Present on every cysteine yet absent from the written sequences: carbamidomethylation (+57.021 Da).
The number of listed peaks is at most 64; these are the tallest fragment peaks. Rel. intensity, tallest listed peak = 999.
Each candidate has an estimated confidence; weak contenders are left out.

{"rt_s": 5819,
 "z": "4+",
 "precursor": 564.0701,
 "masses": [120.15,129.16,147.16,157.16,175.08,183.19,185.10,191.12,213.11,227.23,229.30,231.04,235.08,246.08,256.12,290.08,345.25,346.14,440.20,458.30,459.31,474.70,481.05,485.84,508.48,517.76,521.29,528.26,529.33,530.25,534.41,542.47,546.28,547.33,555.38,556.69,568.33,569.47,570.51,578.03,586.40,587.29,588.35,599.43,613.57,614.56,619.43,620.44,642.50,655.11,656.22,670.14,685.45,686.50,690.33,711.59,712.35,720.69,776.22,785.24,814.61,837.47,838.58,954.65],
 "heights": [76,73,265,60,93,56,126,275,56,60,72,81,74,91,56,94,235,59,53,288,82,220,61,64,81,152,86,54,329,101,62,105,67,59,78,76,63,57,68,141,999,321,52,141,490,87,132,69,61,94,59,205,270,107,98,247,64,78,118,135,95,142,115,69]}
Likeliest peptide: GDKGDANKALIAALTEVGALVAR
Est. probability: 0.99
Also possible: none
Modifications: none
Precursor error: +1.1 ppm
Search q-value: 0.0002
Precursor neutral mass: 2252.251 Da
Explained peaks: 586.40 [y(6)] | 613.57 [b(13)^2+] | 529.33 [y(5)] | 587.29 [y(6) 13C] | 458.30 [y(4)] | 685.45 [y(7)] | 711.59 [b(15)-18^2+] | 345.25 [y(3)] | 670.14 [b(14)^2+ or b(21)^3+] | 578.03 [b(12)^2+] | 599.43 [b(19)^3+] | 785.24 [b(16)^2+] | 686.50 [y(7) 13C] | 542.47 [b(11)^2+] | 530.25 [y(5) 13C] | 814.61 [y(8)] | 175.08 [y(1)] | 246.08 [y(2)] | 459.31 [y(4) 13C] | 485.84 [b(10)^2+] | 568.33 [y(6)-18] | 642.50 [y(13)^2+] | 157.16 [y(1)-18]

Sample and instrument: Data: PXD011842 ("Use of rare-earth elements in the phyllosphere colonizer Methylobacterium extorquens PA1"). The analysed material came from Methylorubrum extorquens PA1. Sample conditions: strain: PA1; material: bacterial cells. The proteins underwent trypsin digestion. The spectra come from Orbitrap Fusion, and fragmentation was by HCD. Low-resolution MS/MS; allow 0.5 m/z on fragment masses.